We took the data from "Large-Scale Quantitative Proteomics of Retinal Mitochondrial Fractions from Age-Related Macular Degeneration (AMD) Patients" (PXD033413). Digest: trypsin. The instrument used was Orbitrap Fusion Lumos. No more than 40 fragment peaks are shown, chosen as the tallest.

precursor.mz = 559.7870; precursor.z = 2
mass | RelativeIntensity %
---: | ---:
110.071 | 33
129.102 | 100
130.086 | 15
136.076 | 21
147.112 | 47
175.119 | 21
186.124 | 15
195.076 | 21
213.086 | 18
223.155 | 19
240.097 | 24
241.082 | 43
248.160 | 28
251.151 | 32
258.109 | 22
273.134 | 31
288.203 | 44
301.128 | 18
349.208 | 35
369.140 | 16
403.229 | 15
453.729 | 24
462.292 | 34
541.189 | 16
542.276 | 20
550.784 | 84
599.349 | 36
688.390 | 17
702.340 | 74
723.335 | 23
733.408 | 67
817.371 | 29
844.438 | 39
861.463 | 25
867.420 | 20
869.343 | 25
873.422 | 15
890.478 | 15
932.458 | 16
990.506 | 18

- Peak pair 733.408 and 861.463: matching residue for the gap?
  The distance between the peaks is 128.055, which fits the residue mass of glutamine (Q), 128.059.

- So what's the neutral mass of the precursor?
  1117.559 Da [(m/z − 1.00728) × 2].

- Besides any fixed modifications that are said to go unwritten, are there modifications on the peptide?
  No modifications to list.

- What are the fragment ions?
  - 129.102: y1-H2O
- 130.086: y1-NH3
- 147.112: y1
- 240.097: b2-H2O
- 241.082: b2-NH3
- 248.160: y2
- 258.109: b2
- 349.208: y3
- 369.140: b3-NH3
- 462.292: y4
- 541.189: b5-NH3
- 550.784: precursor-H2O²⁺
- 733.408: y7
- 844.438: y8-NH3
- 861.463: y8
- 990.506: y9

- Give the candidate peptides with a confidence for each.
  QEQGDVLTTK (confident)

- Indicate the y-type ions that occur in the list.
  y1, y2, y3, y4, y7, y8 and y9.

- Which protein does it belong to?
  VPS10 domain-containing receptor SorCS2 (SORCS2, Q96PQ0), residues 806 to 815.

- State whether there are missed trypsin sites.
  Missed cleavages: none.

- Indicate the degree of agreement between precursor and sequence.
  Compared with the calculated m/z (559.7880), the error amounts to -1.8 ppm.